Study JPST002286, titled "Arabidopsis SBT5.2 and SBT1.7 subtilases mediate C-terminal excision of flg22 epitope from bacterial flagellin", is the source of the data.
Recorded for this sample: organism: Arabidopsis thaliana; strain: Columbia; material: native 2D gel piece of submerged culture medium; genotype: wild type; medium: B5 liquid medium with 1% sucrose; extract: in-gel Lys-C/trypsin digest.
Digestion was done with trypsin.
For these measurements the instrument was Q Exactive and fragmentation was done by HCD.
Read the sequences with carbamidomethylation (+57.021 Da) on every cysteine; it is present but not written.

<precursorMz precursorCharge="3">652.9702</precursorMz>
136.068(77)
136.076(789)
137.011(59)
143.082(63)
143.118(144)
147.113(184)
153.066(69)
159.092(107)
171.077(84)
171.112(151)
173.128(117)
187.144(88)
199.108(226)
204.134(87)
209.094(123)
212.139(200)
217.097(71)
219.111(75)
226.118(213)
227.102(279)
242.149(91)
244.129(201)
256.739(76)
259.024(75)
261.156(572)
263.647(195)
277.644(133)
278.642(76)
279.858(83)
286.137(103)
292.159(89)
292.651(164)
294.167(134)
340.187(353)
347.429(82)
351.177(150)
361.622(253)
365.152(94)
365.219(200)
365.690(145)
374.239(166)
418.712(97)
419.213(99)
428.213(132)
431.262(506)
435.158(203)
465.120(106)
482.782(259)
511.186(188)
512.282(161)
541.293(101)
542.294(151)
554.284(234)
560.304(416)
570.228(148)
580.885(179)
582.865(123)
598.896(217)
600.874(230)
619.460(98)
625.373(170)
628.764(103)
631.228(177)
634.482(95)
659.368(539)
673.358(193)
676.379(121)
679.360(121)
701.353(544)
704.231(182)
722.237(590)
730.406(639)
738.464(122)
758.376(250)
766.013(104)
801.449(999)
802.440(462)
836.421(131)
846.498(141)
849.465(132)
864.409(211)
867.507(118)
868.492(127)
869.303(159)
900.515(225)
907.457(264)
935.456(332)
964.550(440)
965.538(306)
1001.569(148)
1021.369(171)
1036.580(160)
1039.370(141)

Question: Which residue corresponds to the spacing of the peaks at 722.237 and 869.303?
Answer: The two peaks differ by 147.066; this matches phenylalanine (F), residue mass 147.068.

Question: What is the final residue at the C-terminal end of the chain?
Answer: Lysine (K).

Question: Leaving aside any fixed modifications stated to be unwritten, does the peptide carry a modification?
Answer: No, none to report.

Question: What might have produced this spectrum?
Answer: CGSCWAFSTVAAVEGINK 0.99

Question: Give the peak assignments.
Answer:
147.113	y1+
159.092	imm W
242.149	internal VAA
244.129	y2-NH3+
261.156	y2+
286.137	internal VEG
374.239	y3+
431.262	y4+
465.120	b4+
542.294	y5-H2O+
560.304	y5+
659.368	y6+
704.231	b6-H2O+
722.237	b6+
730.406	y7+
801.449	y8+
869.303	b7+
900.515	y9+
1001.569	y10+
1039.370	b9-H2O+

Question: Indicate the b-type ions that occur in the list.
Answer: b4, b6 and b7.

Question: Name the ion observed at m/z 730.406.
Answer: Ion y7+ is the peak at m/z 730.406: the last 7 residues (AVEGINK), charge 1+.

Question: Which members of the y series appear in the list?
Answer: y1, y2, y3, y4, y5, y6, y7, y8, y9 and y10.

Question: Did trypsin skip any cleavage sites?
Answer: None present.